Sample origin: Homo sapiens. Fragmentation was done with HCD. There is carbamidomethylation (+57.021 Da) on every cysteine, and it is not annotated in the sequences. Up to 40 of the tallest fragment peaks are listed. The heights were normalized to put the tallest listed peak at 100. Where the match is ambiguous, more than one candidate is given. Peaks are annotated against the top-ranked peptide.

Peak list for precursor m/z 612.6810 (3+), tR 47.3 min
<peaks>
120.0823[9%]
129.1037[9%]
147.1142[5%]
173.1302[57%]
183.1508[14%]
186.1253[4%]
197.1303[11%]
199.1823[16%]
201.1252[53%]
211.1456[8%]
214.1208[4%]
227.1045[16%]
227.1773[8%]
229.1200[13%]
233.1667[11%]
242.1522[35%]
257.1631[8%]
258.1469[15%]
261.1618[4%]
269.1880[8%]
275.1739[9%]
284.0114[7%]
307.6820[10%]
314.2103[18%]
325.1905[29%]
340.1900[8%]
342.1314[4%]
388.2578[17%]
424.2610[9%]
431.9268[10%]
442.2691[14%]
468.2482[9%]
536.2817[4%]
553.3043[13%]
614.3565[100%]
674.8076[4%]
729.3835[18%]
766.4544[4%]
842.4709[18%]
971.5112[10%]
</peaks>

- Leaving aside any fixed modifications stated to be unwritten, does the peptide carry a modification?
  No modifications to list.

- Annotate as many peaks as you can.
  y1-18 = 129.1037 | y1 = 147.1142 | a2 = 173.1302 | int PL-28 = 183.1508 | int NV-28 = 186.1253 | int LL-28 = 199.1823 | b2 = 201.1252 | int PL = 211.1456 | int NV = 214.1208 | int PE = 227.1045 | int LL = 227.1773 | int VE = 229.1200 | int LQ = 242.1522 | y2-18 = 257.1631 | y2-17 = 258.1469 | y2 = 275.1739 | y5^2 = 307.6820 | b3 = 314.2103 | int PLN = 325.1905 | int PEI = 340.1900 | int DPE = 342.1314 | y3 = 388.2578 | b4-18 = 424.2610 | b4 = 442.2691 | int PEIQ = 468.2482 | int PLNVE = 553.3043 | y5 = 614.3565 | y6 = 729.3835 | b7 = 766.4544 | y7 = 842.4709 | y8 = 971.5112

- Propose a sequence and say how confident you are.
  SLLQPLNVEIDPEIQK
Assignment confidence: 0.99
Runners-up: none

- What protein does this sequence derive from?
  Keratin, type II cytoskeletal 1 (KRT1, P04264), residues 160 to 175.

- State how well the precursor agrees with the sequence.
  Since the calculated m/z is 612.6753, the error works out to +9.3 ppm.

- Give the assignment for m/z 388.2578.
  m/z 388.2578 is due to y3, that is, the last 3 residues (IQK), charge 1+.

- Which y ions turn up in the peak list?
  y1, y2, y3, y5, y6, y7 and y8.